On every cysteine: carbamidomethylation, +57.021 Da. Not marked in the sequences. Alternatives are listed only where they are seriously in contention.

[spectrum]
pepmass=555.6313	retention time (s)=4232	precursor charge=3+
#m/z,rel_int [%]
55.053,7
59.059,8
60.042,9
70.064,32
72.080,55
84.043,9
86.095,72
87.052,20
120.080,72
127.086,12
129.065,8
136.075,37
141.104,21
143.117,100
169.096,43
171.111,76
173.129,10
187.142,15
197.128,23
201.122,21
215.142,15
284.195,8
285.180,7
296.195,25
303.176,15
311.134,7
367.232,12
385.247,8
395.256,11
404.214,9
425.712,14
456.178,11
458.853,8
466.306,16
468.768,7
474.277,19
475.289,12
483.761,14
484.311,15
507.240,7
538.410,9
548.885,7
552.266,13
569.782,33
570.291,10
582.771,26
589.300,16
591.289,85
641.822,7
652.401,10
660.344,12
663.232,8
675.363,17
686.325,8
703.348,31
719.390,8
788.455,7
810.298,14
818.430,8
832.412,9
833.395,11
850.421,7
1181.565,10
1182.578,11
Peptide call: AVITVPAYFNDK[+43.0058]QR
Confidence in the match: highly likely
Modifications: carbamylation on K12
Molecular formula: C75H117N21O22
Theoretical neutral mass: 1663.8682 Da
Mass error: +2.3 ppm
Matched intensity: 72%
From protein: Chaperone protein DnaK (dnaK, Q9HHB9)
Location: 117-130
Protein's organism: Haloferax mediterranei
Precursor neutral mass: 1663.872 Da
Matched peaks:
mz,ion
70.06,imm(P)
72.08,imm(V)
84.04,imm(Q-NH3)
86.10,imm(L/I)
120.08,imm(F)
136.08,imm(Y)
141.10,internal PA-CO
143.12,a2
169.10,internal PA
171.11,b2
173.13,internal TV-CO
197.13,internal VP
201.12,internal TV
284.20,b3
303.18,y2
367.23,b4-H2O
385.25,b4
425.71,y6^2+
466.31,b5-H2O
474.28,y3
484.31,b5
507.24,y7^2+
582.77,y9-NH3^2+
589.30,y4
591.29,y9^2+
652.40,b7
686.33,y5-NH3
703.35,y5
832.41,y6-H2O
833.40,y6-NH3
850.42,y6
1181.57,y9
1182.58,y9 isotope

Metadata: The sample is from Haloferax mediterranei ATCC 33500. The proteins had been digested by trypsin. The technique used to fragment the peptides was CID.